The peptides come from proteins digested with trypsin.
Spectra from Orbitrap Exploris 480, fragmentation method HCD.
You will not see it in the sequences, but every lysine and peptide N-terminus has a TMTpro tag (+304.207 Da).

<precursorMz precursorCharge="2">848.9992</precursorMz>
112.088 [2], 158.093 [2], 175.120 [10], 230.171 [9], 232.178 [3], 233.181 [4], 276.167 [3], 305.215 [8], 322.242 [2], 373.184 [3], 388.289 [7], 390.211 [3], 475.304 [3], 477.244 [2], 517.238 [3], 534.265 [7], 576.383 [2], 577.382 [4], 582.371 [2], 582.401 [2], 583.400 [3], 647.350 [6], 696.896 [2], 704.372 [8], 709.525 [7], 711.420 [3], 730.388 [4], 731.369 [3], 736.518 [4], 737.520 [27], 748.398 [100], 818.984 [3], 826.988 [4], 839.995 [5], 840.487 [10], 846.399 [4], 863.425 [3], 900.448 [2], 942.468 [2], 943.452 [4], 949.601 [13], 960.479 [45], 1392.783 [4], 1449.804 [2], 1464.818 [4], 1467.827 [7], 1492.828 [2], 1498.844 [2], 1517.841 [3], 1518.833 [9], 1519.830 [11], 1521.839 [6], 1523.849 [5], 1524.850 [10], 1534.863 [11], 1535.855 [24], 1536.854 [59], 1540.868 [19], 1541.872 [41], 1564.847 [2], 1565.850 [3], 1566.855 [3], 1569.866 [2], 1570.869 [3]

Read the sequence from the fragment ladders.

The precursor, m/z 848.9992 with charge state 2+, has neutral mass 1695.984 Da.

y ladder as read from the C-terminus, with water plus a proton (19.018) as the base:
y1 175.120: +156.102 = R
y2 276.167: +101.047 = T
y3 390.211: +114.044 = N
y4 477.244: +87.033 = S
y5 534.265: +57.021 = G
y6 647.350: +113.085 = L/I
y7 748.398: +101.048 = T
y8 863.425: +115.027 = D
y9 960.479: +97.054 = P
The last y ion falls 736.51 short of MH+, which corresponds to K(+304.21) with the terminal +304.21

Starting from a proton (1.007), the b series reads from the N-terminus:
b1 737.520: +736.513 = K(+304.21) with the terminal +304.21
b3 949.601: +212.081 = a gap that could be D + P

KPDTLGSNTR, calculated mass 1695.976 Da, is the peptide that was matched. Note that the steps do not separate L from I.

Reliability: almost certain
Peak identities: 175.120 = y1, 276.167 = y2, 390.211 = y3, 477.244 = y4, 534.265 = y5, 647.350 = y6, 748.398 = y7, 863.425 = y8, 960.479 = y9, 737.520 = b1, 949.601 = b3, 582.371 = b5++, 711.420 = b8++, 158.093 = y1-NH3, 373.184 = y3-NH3, 517.238 = y5-NH3, 730.388 = y7-H2O, 731.369 = y7-NH3, 846.399 = y8-NH3, 942.468 = y9-H2O, 943.452 = y9-NH3, 709.525 = a1, 839.995 = p-H2O++, 840.487 = p-NH3++, 112.088 = Imm-R-NH3, 305.215 = cleaved tag